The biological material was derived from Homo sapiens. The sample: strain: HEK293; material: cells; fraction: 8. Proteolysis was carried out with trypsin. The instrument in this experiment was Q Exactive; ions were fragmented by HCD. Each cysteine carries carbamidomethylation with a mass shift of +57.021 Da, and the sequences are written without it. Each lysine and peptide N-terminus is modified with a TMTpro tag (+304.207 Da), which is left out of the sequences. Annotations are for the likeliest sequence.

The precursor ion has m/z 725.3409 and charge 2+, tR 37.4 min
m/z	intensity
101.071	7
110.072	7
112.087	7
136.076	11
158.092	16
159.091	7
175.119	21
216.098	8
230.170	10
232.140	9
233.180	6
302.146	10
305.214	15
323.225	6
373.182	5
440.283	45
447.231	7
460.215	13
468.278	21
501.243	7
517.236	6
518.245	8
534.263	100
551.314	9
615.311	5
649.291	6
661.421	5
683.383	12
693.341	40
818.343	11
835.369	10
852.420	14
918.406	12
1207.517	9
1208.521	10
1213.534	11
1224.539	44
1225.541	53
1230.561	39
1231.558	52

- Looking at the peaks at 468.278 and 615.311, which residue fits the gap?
  Gap: 147.033 | Match: methionine (M) with oxidation | Residue mass: 147.035

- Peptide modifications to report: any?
  Yes. Mods: oxidation on M2.

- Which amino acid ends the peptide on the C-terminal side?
  Arginine (R).

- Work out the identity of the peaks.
    175.119 y1 +R
  232.140 y2 +G
  447.231 y4 +QS
  534.263 y5 +S
  649.291 y6 +D
  835.369 y7 +W
  468.278 b1 +Y
  615.311 b2 +M[Oxidation]
  158.092 y1-NH3
  302.146 y3-NH3
  517.236 y5-NH3
  818.343 y7-NH3
  918.406 y8-CH4SO
  551.314 b2-CH4SO
  852.420 b4-CH4SO
  440.283 a1
  693.341 parent-CH4SO^2
  216.098 internal SQ
  101.071 imm Q
  112.087 imm R-NH3
  136.076 imm Y
  159.091 imm W
  305.214 tag ion

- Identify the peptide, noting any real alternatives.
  {"YM[Oxidation]WDSQSGR": "99%"}

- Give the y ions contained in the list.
  y1, y2, y4, y5, y6 and y7.

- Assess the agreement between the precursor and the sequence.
  With a calculated m/z of 725.3412, the error comes to -0.5 ppm.

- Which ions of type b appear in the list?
  b1 and b2.

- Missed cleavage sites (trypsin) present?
  There are none.